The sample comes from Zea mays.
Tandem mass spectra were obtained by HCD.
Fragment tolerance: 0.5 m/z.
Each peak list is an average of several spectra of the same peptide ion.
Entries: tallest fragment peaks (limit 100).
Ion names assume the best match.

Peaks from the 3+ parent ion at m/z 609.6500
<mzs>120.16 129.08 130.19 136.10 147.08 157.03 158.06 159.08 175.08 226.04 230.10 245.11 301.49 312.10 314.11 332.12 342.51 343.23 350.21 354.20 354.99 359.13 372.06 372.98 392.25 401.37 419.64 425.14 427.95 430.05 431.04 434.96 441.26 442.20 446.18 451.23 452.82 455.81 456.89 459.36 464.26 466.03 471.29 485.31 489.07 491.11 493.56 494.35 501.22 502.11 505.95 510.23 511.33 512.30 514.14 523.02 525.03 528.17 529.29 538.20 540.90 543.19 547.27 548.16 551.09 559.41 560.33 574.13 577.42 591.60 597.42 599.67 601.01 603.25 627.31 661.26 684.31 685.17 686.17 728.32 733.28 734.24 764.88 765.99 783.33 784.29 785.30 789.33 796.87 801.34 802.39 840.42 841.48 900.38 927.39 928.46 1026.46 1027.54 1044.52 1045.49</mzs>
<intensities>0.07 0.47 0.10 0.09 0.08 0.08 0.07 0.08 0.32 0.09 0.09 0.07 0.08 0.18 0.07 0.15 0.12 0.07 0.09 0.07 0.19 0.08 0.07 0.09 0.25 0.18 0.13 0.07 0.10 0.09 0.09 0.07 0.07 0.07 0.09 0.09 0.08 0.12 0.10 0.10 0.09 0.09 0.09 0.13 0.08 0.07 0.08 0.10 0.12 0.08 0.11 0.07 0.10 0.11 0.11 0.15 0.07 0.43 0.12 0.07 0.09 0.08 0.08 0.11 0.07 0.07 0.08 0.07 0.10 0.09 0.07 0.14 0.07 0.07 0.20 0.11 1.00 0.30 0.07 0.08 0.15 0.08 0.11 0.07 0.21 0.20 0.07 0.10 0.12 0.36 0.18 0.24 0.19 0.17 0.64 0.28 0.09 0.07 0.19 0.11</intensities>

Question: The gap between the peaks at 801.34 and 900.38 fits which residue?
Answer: Difference 99.04, in line with valine (V) (residue mass 99.07).

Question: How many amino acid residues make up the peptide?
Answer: 18 residues long.

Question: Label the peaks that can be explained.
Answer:
m/z 175.08: y1+ +R
m/z 312.10: y2+ +H
m/z 441.26: y3+ +E
m/z 528.17: y4+ +S
m/z 627.31: y5+ +V
m/z 684.31: y6+ +G
m/z 783.33: y7+ +V
m/z 840.42: y8+ +G
m/z 927.39: y9+ +S
m/z 464.26: y9++
m/z 1026.46: y10+ +V
m/z 230.10: b2+ +KT
m/z 501.22: b5+ +TVA
m/z 801.34: b8+ +ENG
m/z 401.37: b8++
m/z 900.38: b9+ +V
m/z 451.23: b9++
m/z 494.35: b10++ +S
m/z 1044.52: b11+ +G
m/z 510.23: y4-H2O+
m/z 485.31: b10-H2O++
m/z 392.25: y7++ or b8-H2O++
m/z 529.29: y4+ isotope
m/z 685.17: y6+ isotope
m/z 802.39: b8+ isotope
m/z 928.46: y9+ isotope
m/z 1027.54: y10+ isotope
m/z 1045.49: b11+ isotope

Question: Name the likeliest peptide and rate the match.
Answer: KTTVAENGVSGVGVSEHR
Certainty: 0.99